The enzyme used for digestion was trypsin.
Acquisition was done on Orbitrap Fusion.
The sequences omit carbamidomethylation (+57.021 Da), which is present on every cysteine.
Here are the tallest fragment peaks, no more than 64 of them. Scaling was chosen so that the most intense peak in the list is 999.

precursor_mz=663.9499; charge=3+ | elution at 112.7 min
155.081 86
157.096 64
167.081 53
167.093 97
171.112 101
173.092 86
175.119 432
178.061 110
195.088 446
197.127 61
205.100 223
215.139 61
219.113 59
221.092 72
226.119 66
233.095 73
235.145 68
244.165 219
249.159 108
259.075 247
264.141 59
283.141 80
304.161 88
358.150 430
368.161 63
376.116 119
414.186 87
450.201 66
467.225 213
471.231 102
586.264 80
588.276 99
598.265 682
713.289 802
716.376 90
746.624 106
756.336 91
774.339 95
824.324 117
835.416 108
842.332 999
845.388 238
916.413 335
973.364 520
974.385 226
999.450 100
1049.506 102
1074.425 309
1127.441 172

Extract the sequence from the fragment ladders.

Neutral mass 1988.828 Da (precursor m/z 663.9499, 3+).

y ladder, starting at 19.018 for water plus a proton, read from the C-terminus:
y1 175.119: +156.101 = R
y2 304.161: +129.042 = E
y3 467.225: +163.064 = Y
y4 598.265: +131.040 = M
y5 713.289: +115.024 = D
y6 842.332: +129.043 = E
y7 973.364: +131.032 = M
y8 1074.425: +101.061 = T
Delta mass, final y ion to intact peptide (MH+): 915.41 = a gap, left open

We read the b series from the N-terminus, starting from a proton (1.007):
b2 195.088: +194.081 = a gap consistent with G + H
b3 358.150: +163.062 = Y
b4 471.231: +113.081 = L/I
b5 586.264: +115.033 = possibly D
b7 774.339: +188.075 = a gap consistent with G + M, or S + T
b8 845.388: +71.049 = A
b9 916.413: +71.025 = A

Together the steps give (194.081 Da)YL(115.033 Da)(188.075 Da)AATMEDMYER, with each open stretch written as its mass. L is written for L/I.

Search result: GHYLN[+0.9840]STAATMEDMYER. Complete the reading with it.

194.081: GH, 194.080 by calculation
115.033: N[+0.9840], 115.027 by calculation
188.075: ST, 188.080 by calculation
Total: 1988.824 Da calculated, 1988.828 Da from the precursor.

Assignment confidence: very high, 98%
Explained peaks: 155.08 TA-H2O internal, 167.09 a2, 173.09 TA internal, 175.12 y1, 195.09 b2, 205.10 TM-CO internal, 233.10 TM internal, 304.16 y2, 358.15 b3, 376.12 MED internal, 414.19 b8-H2O^2+, 450.20 y3-NH3, 467.23 y3, 471.23 b4, 586.26 b5, 598.27 y4, 713.29 y5, 756.34 b7-H2O, 774.34 b7, 824.32 y6-H2O, 842.33 y6, 845.39 b8, 916.41 b9, 973.36 y7, 999.45 b10-H2O, 1074.43 y8, 1127.44 y9-H2O